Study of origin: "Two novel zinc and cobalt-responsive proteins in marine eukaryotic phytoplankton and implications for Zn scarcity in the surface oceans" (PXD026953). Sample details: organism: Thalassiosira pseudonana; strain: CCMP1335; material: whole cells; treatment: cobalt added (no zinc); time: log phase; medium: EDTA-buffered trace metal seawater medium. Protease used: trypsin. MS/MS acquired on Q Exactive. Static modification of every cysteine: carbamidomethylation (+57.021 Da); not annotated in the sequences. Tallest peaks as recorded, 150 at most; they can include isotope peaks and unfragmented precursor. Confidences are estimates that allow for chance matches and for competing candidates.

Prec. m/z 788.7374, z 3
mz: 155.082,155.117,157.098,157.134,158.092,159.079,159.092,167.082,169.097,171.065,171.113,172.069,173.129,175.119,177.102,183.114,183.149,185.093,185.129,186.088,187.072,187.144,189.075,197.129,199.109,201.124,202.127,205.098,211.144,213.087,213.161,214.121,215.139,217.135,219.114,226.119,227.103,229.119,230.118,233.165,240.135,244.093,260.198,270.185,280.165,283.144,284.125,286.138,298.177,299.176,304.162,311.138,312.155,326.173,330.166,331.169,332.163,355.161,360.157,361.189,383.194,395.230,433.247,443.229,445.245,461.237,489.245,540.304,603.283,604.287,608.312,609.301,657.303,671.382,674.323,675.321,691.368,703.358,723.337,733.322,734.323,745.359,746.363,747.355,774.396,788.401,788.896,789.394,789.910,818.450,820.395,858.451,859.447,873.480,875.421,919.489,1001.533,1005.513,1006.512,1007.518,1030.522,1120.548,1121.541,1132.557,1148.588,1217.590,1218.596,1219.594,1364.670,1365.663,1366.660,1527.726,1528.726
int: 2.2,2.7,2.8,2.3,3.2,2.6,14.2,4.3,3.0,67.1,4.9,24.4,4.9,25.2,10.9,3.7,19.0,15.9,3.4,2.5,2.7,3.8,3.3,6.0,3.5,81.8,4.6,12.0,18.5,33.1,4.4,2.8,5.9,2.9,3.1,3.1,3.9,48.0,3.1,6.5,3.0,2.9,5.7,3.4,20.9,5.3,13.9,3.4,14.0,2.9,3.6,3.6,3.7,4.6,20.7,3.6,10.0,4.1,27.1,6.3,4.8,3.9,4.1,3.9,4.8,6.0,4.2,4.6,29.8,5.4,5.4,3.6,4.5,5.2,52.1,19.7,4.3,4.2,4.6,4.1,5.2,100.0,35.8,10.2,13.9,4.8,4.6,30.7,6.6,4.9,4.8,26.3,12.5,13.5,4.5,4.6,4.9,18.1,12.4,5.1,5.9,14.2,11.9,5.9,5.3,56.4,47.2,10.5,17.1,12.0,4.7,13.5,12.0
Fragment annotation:
157.098 → int(PS-CO)
157.134 → int(IA-CO)
158.092 → y1-NH3
167.082 → int(PS-H2O)
171.113 → int(TP-CO)
175.119 → y1
183.149 → int(PL-CO)
185.093 → int(PS)
185.129 → int(IA)
186.088 → int(AN)
187.072 → int(GE)
187.144 → int(IT-CO)
197.129 → int(IT-H2O)
199.109 → int(TP)
201.124 → a2
202.127 → a2 iso1
211.144 → int(PL)
213.087 → int(PD)
215.139 → int(IT)
229.119 → b2
280.165 → int(LPS-H2O)
283.144 → int(YF-CO)
298.177 → int(LPS)
304.162 → y2
311.138 → int(YF)
312.155 → b3-H2O
330.166 → b3
331.169 → b3 iso1
360.157 → int(FPD)
361.189 → y3
395.230 → int(PLPS)
461.237 → int(PSIY)
489.245 → y4
540.304 → b5
603.283 → y5
604.287 → y5 iso1
608.312 → int(PSIYF)
609.301 → y11 2+
657.303 → y6-NH3
671.382 → int(PLPSIY)
674.323 → y6
675.321 → y6 iso1
745.359 → y7
746.363 → y7 iso1
858.451 → y8
859.447 → y8 iso1
1005.513 → y9
1006.512 → y9 iso1
1007.518 → y9 iso2
1120.548 → y10
1217.590 → y11
1218.596 → y11 iso1
1219.594 → y11 iso2
1364.670 → y12
1365.663 → y12 iso1
1366.660 → y12 iso2
1527.726 → y13
1528.726 → y13 iso1
Putative IDs:
- DITPLPSIYFPDFIAANQGER, probability 0.99
Matched intensity: 70%
Bond coverage: 16 of 20
Protein: inositol-3-phosphate synthase (THAPSDRAFT_36788, B8CA22)
Precursor neutral mass: 2363.190 Da
Residues whose order the peaks leave open: D1-I2, P4-L5, P6-I8